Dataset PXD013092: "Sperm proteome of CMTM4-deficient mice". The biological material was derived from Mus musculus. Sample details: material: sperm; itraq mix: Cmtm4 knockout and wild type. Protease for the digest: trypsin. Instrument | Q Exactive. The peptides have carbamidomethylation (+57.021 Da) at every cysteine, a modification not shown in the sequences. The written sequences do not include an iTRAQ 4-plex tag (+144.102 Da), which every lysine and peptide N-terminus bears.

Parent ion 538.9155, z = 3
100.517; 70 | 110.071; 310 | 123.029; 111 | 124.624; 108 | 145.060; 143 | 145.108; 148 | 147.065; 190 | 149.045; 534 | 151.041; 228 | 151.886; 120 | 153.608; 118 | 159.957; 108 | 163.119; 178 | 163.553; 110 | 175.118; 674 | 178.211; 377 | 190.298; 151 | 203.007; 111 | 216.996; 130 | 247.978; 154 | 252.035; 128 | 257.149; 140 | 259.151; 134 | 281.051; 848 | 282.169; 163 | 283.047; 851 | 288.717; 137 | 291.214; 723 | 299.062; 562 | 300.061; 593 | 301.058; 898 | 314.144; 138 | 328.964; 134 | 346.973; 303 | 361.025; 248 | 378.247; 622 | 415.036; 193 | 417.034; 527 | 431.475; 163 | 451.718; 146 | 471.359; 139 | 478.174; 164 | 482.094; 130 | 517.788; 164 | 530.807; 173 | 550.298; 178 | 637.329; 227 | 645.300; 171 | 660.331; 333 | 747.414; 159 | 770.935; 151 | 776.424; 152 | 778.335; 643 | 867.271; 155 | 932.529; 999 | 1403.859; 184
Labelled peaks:
cleaved tag	145.108
b1+	259.151
y1+	291.214
y2+	378.247
y4+	550.298
y5+	637.329
b5-H2O+	645.300
b6+	778.335
Top hit: NTESSDAESGDSK [almost certain, 99%]
Molecular formula: C57[13C]6H103N17[15N]2O30
Monoisotopic mass: 1613.7260 Da
Intensity explained: 18%
Bonds covered: 6 of 12
Protein match: Cylicin-1 (Cylc1, A0A1B0GR13)
Protein positions: 331-343
Precursor neutral mass: 1613.725 Da
Order not fixed by the main ion series: T2-D6, A7-E8, G10-D11